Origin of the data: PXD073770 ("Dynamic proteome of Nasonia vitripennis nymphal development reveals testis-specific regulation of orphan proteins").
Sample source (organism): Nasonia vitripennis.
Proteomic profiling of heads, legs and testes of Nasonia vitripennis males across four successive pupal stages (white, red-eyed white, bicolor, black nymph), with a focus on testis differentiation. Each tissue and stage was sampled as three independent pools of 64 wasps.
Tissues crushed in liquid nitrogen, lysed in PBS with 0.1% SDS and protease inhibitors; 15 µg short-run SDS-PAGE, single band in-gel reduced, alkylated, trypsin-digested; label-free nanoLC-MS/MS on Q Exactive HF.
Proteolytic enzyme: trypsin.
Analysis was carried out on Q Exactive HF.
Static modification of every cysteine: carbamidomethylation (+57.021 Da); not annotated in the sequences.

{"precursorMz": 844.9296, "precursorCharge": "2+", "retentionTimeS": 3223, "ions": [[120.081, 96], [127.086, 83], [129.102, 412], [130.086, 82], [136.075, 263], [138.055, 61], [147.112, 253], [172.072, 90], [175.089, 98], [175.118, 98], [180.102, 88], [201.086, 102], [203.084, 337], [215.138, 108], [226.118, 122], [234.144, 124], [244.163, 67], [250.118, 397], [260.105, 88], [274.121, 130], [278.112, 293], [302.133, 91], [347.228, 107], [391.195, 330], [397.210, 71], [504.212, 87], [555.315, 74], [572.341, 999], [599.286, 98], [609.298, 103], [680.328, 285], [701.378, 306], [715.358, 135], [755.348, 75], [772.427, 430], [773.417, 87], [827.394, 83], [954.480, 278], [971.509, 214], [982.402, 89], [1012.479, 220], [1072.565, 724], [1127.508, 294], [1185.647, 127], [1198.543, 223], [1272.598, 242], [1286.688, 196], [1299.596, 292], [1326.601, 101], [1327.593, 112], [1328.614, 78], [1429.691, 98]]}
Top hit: AMAETLTQAAEPTNLK
Confidence: 99%
Mods: none | Molecular formula: C71H121N19O26S | Theoretical neutral mass: 1687.8451 Da | Error: -0.3 ppm | Explained intensity: 52% | Bonds covered: 11 of 15 | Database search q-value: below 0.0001 | Source protein: Ubiquitin carboxyl-terminal hydrolase MINDY (100121364, A0A7M7G6Z6) | Position in protein: 88-103 | Species: Nasonia vitripennis | Measured neutral mass: 1687.845 Da
Labelled peaks: 129.10 y1-H2O+, 130.09 y1-NH3+, 147.11 y1+, 175.09 a2+, 201.09 int(AE), 203.08 b2+, 215.14 int(TL), 274.12 b3+, 302.13 int(AET), 504.21 b5+, 555.32 y5-NH3+, 572.34 y5+, 599.29 b6-H2O+, 701.38 y6+, 772.43 y7+, 954.48 y9-NH3+, 971.51 y9+, 1072.57 y10+, 1185.65 y11+, 1286.69 y12+, 1429.69 b14+
Probably mixed in: NYLTADGQFAYQNGK, 2+, precursor 845.40. Ions: 278.11 b2+, 391.20 b3+, 609.30 y5+, 1012.48 y9+, 1127.51 y10+, 1198.54 y11+, 1299.60 y12+